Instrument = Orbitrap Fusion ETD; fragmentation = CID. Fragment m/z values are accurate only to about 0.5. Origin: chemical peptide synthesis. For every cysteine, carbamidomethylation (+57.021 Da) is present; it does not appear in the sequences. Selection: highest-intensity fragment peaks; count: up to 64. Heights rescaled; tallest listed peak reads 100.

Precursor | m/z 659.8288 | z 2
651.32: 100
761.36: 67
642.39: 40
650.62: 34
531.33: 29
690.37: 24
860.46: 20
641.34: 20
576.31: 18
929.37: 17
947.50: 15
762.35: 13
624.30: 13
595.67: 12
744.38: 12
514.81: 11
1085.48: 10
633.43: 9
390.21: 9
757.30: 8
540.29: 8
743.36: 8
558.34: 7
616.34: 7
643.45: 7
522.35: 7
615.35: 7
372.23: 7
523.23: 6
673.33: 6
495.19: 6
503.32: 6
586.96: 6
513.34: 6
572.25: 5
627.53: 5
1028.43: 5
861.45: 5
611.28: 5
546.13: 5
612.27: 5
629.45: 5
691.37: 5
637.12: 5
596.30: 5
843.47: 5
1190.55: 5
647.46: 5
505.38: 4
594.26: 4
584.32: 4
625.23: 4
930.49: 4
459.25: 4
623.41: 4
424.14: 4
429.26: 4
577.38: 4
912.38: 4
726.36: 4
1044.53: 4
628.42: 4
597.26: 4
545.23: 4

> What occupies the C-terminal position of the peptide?
Lysine (K)

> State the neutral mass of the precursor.
1317.643 Da; that is (m/z − 1.00728) times 2.

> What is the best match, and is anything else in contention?
AGENSVANWRSK (prob. 99%)

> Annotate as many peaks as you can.
761.36  y6
650.62  precursor-H2O 2+
531.33  y9 2+
690.37  y5
860.46  y7
576.31  y4
929.37  b9
947.50  y8
762.35  y6 iso1
624.30  y11 2+
595.67  y10 2+
744.38  y6-NH3
1085.48  b10
390.21  y3
540.29  b6-H2O
673.33  y5-NH3
861.45  y7 iso1
611.28  b7-H2O
691.37  y5 iso1
843.47  y7-NH3
1190.55  y10
459.25  b5
577.38  y4 iso1
912.38  b9-NH3
726.36  b8-NH3
1044.53  y9-NH3

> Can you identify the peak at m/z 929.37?
m/z 929.37: b9, the first 9 residues (AGENSVANW), charge 1+.